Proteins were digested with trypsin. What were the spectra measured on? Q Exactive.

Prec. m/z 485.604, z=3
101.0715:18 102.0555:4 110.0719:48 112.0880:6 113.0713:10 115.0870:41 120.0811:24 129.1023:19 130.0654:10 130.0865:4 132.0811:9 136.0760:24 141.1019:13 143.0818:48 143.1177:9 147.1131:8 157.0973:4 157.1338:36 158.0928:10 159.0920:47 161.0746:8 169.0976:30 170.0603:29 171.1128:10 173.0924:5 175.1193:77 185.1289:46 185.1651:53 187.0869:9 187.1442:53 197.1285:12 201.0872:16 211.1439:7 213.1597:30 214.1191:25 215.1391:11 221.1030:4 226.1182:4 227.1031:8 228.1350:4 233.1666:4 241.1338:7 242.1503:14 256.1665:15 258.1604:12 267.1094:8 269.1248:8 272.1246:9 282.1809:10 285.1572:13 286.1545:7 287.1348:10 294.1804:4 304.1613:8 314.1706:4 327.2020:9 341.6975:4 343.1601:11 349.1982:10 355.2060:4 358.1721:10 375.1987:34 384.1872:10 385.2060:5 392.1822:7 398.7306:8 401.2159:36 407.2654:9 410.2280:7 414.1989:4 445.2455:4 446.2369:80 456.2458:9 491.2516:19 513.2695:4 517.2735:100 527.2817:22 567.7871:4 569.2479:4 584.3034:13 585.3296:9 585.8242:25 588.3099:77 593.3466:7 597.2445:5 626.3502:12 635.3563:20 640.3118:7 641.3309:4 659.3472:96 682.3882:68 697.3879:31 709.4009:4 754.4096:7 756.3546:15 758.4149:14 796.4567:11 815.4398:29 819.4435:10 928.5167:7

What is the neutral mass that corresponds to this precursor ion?
Applying (m/z − 1.00728) × 3 yields 1453.790 Da.

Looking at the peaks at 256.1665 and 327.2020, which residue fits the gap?
With a residue mass of 71.0371, alanine (A) matches the gap of 71.0355.

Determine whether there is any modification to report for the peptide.
No, none.

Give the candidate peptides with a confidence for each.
{"LAAAAELGVAAAAAER": "very strong"}

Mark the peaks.
y1: 175.1193
y2: 304.1613
y3: 375.1987
y4: 446.2369
y5: 517.2735
y6: 588.3099
y7: 659.3472
y8: 758.4149
y9: 815.4398
y10: 928.5167
b2: 185.1289
b3: 256.1665
b4: 327.2020
b6: 527.2817
b8: 697.3879
b9: 796.4567
y1-NH3: 158.0928
y2-H2O: 286.1545
y2-NH3: 287.1348
y3-NH3: 358.1721
y7-H2O: 641.3309
a2: 157.1338
internal AA-CO: 115.0870
internal GV-CO: 129.1023
internal AA: 143.0818
internal LG-CO: 143.1177
internal GV: 157.0973
internal LG: 171.1128
internal AE-CO: 173.0924
internal AE: 201.0872
internal AAA: 214.1191
internal GVA: 228.1350
internal VAA: 242.1503
internal AAE: 272.1246
internal AAAA: 285.1572
internal AEL: 314.1706
internal AAAE: 343.1601
internal AAEL: 385.2060
immonium E: 102.0555
immonium R-NH3: 112.0880
Probable second peptide in the scan: VIYDPAGSWEHPAIPER [z=4] - b2 213.1597, y3 401.2159, b4 491.2516, y6 682.3882, y7 819.4435